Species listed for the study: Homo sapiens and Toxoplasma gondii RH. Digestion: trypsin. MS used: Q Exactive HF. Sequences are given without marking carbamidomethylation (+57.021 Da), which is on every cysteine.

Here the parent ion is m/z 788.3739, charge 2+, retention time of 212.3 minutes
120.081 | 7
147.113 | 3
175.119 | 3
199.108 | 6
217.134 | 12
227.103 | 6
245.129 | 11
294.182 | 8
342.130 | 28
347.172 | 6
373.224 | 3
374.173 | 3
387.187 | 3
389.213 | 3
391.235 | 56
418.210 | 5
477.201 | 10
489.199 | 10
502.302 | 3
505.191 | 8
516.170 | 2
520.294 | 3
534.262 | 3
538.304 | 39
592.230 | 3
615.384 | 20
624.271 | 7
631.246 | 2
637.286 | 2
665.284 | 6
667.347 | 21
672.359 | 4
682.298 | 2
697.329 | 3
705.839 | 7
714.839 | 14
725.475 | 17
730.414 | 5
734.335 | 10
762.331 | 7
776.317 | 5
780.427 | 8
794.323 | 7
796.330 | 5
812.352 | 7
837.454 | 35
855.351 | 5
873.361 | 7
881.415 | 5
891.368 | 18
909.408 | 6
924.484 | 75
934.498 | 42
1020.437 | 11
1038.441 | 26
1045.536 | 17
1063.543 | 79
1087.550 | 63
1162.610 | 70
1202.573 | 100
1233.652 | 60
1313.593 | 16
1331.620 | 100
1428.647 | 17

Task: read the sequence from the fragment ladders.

The precursor appears at m/z 788.3739 with charge 2+; its neutral mass is 1574.733 Da.

Series: y; read from: C-terminus; start: water plus a proton (19.018):
y1 147.113: +128.095 = K
y2 294.182: +147.069 = F
y3 391.235: +97.053 = P
y4 538.304: +147.069 = F
y5 667.347: +129.043 = E
y6 780.427: +113.080 = L/I
y7 837.454: +57.027 = G
y8 924.484: +87.030 = S
y9 1087.550: +163.066 = Y
y10 1202.573: +115.023 = D
y11 1331.620: +129.047 = E
What remains between the final y ion and the whole peptide (MH+)? 244.12 = maybe F + P, or L/I + M; order not shown

The b ions, taken from the N-terminus, build up from a proton (1.007):
b2 245.129: +244.122 = maybe F + P, or L/I + M; order not shown
b3 374.173: +129.044 = E
b4 489.199: +115.026 = D
b(n) 909.408: +420.209 = unidentified residues
b(n) 1038.441: +129.033 = E

Reading, N- to C-terminus: [244.122]EDYSGLEFPFK (unresolved stretches are given as masses). Read L as L or I.

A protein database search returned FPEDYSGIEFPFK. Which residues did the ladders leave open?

The gap of 244.122 is FP, calculated 244.121.
The peptide's calculated mass is 1574.729 Da.

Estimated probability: 0.99
Fragment matches:
| m/z | ion |
|---|---|
| 147.113 | y1 |
| 294.182 | y2 |
| 391.235 | y3 |
| 538.304 | y4 |
| 667.347 | y5 |
| 780.427 | y6 |
| 837.454 | y7 |
| 924.484 | y8 |
| 1087.550 | y9 |
| 1202.573 | y10 |
| 1331.620 | y11 |
| 714.839 | y12++ |
| 245.129 | b2 |
| 374.173 | b3 |
| 489.199 | b4 |
| 909.408 | b8 |
| 1038.441 | b9 |
| 373.224 | y3-H2O |
| 520.294 | y4-H2O |
| 705.839 | y12-H2O++ |
| 1020.437 | b9-H2O |
| 217.134 | a2 |
| 199.108 | internal PE-CO |
| 227.103 | internal PE |
| 342.130 | internal PED |
| 387.187 | internal SGIE |
| 505.191 | internal PEDY |
| 592.230 | internal PEDYS |
| 120.081 | Imm-F |